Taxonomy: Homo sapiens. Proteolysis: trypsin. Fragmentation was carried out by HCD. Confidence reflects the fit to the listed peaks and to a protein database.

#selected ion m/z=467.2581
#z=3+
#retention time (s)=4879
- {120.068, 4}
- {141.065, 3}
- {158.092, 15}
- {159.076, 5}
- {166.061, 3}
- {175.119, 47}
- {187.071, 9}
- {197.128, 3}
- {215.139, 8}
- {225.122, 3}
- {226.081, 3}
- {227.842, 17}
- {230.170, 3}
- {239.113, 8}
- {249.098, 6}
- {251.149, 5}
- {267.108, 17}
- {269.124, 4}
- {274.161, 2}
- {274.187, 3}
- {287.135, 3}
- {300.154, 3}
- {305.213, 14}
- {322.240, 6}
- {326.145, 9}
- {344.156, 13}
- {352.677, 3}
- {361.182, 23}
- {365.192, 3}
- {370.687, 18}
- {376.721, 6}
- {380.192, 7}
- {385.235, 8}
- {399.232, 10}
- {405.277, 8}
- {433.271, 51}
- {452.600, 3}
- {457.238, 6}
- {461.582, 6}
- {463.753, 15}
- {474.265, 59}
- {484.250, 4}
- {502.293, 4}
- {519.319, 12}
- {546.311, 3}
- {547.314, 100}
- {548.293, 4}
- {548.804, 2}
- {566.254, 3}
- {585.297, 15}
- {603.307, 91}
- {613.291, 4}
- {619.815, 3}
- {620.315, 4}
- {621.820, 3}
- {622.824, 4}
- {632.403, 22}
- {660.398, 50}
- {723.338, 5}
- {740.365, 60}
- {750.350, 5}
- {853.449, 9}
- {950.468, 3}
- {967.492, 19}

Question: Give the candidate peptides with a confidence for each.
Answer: (tmtpro)-QNLHEIGER
P(correct): 0.99
Other possibilities: none found

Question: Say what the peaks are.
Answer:
mz,ion
158.092,y1-NH3
159.076,internal GE-CO
175.119,y1
187.071,internal GE
239.113,internal HE-CO
249.098,internal HE-H2O
251.149,internal LH
267.108,internal HE
287.135,y2-NH3
300.154,internal EIG
305.213,whole tag
344.156,y3-NH3
361.182,y3
365.192,internal NLH
370.687,y6^2
380.192,internal LHE
399.232,b4^2
405.277,a1
433.271,b1
457.238,y4-NH3
461.582,precursor-NH3^3
463.753,b5^2
474.265,y4
484.250,y8^2
519.319,a2
547.314,b2
548.804,b7^2
585.297,y5-H2O
603.307,y5
632.403,a3
660.398,b3
723.338,y6-NH3
740.365,y6
853.449,y7
950.468,y8-NH3
967.492,y8

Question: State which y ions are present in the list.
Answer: y1, y3, y4, y5, y6, y7 and y8.